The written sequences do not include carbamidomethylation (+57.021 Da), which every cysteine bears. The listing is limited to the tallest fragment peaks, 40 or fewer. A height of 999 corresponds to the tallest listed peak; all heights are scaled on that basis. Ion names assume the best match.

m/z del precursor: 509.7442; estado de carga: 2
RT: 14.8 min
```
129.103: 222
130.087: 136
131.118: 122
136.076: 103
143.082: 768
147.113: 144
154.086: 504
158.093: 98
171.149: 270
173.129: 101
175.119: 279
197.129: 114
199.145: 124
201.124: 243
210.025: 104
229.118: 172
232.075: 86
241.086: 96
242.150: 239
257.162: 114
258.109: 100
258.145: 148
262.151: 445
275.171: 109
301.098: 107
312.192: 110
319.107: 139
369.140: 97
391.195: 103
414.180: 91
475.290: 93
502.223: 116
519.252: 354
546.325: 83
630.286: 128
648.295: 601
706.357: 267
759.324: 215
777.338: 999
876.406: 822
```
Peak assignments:
175.119,y1 +R
262.151,y2 +S
391.195,y3 +E
519.252,y4 +Q
648.295,y5 +E
777.338,y6 +E
876.406,y7 +V
143.082,b1 +(+43.01)-V
242.150,b2 +V
158.093,y1-NH3
502.223,y4-NH3
630.286,y5-H2O
759.324,y6-H2O
201.124,int. VE-CO
229.118,int. VE
258.109,int. EQ
Best candidate: (+43.01)-VVEEQESR (very likely)
PTMs: carbamylation on the N-terminus
Calculated monoisotopic mass: 1017.4727 Da
Mass error: +1.1 ppm
Intensity explained: 62%
Precursor neutral mass: 1017.474 Da
Order not shown by the fragments: none

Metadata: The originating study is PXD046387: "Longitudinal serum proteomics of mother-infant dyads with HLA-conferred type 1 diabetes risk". The sample originates from Homo sapiens. Serum proteomes were profiled longitudinally in mother-infant dyads with HLA-conferred type 1 diabetes susceptibility, where infants were weaned to extensively hydrolyzed or regular infant formula. Maternal samples were taken in pregnancy, at delivery and postpartum, and infant samples from cord blood onward, to study feeding effects, dyad correlations and perinatal and age-related changes. Recorded for this sample: material: serum; clinical group: HLA-conferred type 1 diabetes risk; time: time of delivery. Enzyme: trypsin. The measurements used Q Exactive HF as the mass spectrometer and HCD for fragmentation.